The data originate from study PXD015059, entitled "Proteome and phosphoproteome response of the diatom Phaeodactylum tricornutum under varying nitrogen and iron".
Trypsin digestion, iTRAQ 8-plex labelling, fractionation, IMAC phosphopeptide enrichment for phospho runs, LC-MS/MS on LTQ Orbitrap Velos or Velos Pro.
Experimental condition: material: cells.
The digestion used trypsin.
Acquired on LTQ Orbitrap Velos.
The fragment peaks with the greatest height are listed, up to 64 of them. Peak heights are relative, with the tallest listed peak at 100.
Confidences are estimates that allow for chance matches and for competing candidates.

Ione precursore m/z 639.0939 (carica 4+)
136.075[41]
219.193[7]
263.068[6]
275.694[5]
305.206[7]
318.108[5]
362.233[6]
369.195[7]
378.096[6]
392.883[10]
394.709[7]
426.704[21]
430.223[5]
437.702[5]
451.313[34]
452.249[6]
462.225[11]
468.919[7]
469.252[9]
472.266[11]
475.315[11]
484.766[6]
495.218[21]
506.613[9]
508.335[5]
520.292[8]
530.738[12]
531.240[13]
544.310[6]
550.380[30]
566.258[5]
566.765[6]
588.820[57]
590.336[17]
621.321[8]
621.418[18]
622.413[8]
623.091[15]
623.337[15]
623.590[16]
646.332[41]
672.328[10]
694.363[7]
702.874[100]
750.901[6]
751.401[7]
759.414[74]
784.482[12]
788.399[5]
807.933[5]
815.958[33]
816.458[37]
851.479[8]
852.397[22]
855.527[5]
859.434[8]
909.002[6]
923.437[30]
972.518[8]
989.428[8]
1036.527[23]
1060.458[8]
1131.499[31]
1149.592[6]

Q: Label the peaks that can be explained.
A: 484.766 y9(2+) | 520.292 y10(2+) +A | 588.820 y11(2+) +H | 392.883 y11(3+) | 646.332 y12(2+) +D | 702.874 y13(2+) +I | 468.919 y13(3+) | 759.414 y14(2+) +I | 506.613 y14(3+) | 815.958 y15(2+) +L | 544.310 y15(3+) | 851.479 y16(2+) +A | 909.002 y17(2+) +D | 362.233 b1 +(+304.21)-G | 475.315 b2 +L | 590.336 b3 +D | 852.397 b5 +M(+15.99)D | 923.437 b6 +A | 1036.527 b7 +L | 1149.592 b8 +I | 694.363 y13-NH3(2+) | 750.901 y14-NH3(2+) | 623.091 precursor-CH4SO(4+) | 263.068 int. DM(+15.99) | 378.096 int. DM(+15.99)D | 469.252 y13(3+) isotope | 623.337 precursor-CH4SO(4+) isotope | 623.590 precursor-CH4SO(4+) 2nd isotope | 751.401 y14-NH3(2+) isotope | 816.458 y15(2+) isotope

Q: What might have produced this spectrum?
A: (+304.21)-GLDM(+15.99)DALIIDHAQVNRAPAGR
Probability correct: 0.99

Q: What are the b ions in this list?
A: b1, b2, b3, b5, b6, b7 and b8.

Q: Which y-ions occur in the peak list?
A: y9, y10, y11, y12, y13, y14, y15, y16 and y17.